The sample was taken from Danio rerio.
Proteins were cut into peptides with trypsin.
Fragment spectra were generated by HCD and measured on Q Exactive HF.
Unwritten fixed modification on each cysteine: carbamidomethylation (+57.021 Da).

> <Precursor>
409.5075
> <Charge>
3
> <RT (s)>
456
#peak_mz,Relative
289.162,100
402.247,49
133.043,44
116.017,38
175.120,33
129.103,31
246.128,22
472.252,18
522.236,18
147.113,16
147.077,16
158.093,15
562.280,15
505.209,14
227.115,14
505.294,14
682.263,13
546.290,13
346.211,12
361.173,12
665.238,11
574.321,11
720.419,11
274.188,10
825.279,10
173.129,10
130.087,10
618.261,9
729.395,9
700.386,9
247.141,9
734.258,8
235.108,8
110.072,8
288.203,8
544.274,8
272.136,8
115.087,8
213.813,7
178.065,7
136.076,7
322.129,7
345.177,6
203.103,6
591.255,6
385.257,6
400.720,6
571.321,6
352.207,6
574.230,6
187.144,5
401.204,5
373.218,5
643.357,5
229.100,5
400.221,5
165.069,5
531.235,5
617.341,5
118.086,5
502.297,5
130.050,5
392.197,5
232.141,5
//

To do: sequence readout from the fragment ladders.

The precursor at m/z 409.5075 with charge 3+ has a neutral mass of 1225.501 Da.

y ladder as read from the C-terminus, with water plus a proton (19.018) as the base:
y1 175.120: +156.102 = R
y2 232.141: +57.021 = G
y3 289.162: +57.021 = G
y4 402.247: +113.085 = L/I
y5 562.280: +160.033 = C(+57.02)
Difference between MH+ and the last y ion: 664.23 = unidentified residues

b series, N-terminal residue first, counted from a proton (1.007):
b? 345.177: +344.170 = unidentified residues
b? 505.209: +160.032 = C(+57.02)
b? 665.238: +160.029 = C(+57.02)
b? 825.279: +160.041 = C(+57.02)

So far the sequence reads (344.170 Da)CCCLGGR, with masses in place of the unread parts. L is written for L/I.

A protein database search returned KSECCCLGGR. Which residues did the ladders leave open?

344.170 = KSE (calculated 344.170)
Peptide mass: 1225.500 Da (calculated).

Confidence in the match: confident
Fragment assignments: C(cam) immonium = 133.043; y1-NH3+ = 158.093; y1+ = 175.120; y2+ = 232.141; y3-NH3+ = 272.136; y3+ = 289.162; b3+ = 345.177; y4+ = 402.247; b4+ = 505.209; y5+ = 562.280; b5+ = 665.238; b6+ = 825.279